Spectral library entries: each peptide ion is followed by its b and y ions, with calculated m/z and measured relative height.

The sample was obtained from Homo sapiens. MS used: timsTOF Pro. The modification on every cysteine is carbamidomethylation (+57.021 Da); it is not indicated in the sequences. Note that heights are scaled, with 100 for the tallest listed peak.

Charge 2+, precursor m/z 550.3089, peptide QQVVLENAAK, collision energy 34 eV
356.193 100 b3
744.425 91 y7
645.357 85 y6
697.388 74 b6
403.230 64 y4
971.552 62 y9
257.124 61 b2
289.187 40 y3
532.273 39 y5
843.493 23 y8

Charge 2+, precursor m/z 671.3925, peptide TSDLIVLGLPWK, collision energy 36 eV
304.114 100 b3
333.192 94 y2
530.282 86 b5
430.245 78 y3
812.503 70 y7
417.198 57 b4
925.587 54 y8
543.329 45 y4
799.456 42 b8
600.350 35 y5
713.434 34 y6
1038.671 31 y9
742.435 28 b7
629.350 12 b6

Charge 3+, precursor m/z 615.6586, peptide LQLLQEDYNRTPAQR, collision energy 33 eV
689.329 100 y11++
364.712 91 y6++
866.442 90 y14++
802.413 85 y13++
560.778 82 y9++
745.871 77 y12++
303.178 73 y2
503.265 64 y8++
625.300 62 y10++
835.928 60 b14++
572.315 34 y5

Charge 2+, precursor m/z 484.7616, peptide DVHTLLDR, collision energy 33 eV
617.362 100 y5
516.314 84 y4
352.162 81 b3
794.404 43 b7
403.230 34 y3
754.421 19 y6